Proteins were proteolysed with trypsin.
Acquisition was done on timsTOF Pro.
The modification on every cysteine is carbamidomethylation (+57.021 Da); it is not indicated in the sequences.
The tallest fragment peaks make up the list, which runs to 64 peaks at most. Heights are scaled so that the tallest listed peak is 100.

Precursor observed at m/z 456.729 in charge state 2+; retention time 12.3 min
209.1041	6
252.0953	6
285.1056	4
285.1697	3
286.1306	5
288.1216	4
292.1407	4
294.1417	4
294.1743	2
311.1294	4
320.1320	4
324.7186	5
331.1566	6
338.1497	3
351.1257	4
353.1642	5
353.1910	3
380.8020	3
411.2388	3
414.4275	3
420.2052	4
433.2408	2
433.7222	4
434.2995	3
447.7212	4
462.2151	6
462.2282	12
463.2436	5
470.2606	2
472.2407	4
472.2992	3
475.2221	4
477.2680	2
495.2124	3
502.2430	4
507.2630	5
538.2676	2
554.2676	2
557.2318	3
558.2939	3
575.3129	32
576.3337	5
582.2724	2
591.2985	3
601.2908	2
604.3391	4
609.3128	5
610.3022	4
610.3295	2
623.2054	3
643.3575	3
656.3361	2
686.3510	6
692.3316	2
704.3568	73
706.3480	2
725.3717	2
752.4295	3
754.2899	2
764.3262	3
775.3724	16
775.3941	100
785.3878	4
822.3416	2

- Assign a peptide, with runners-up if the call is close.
  #1 HAEISAER	almost certain

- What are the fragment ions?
  209.1041 (b2) | 320.1320 (b3-H2O) | 338.1497 (b3) | 447.7212 (p-H2O++) | 462.2282 (y4) | 538.2676 (b5) | 558.2939 (y5-NH3) | 575.3129 (y5) | 591.2985 (b6-H2O) | 686.3510 (y6-H2O) | 704.3568 (y6) | 775.3941 (y7)

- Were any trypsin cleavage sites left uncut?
  None were missed.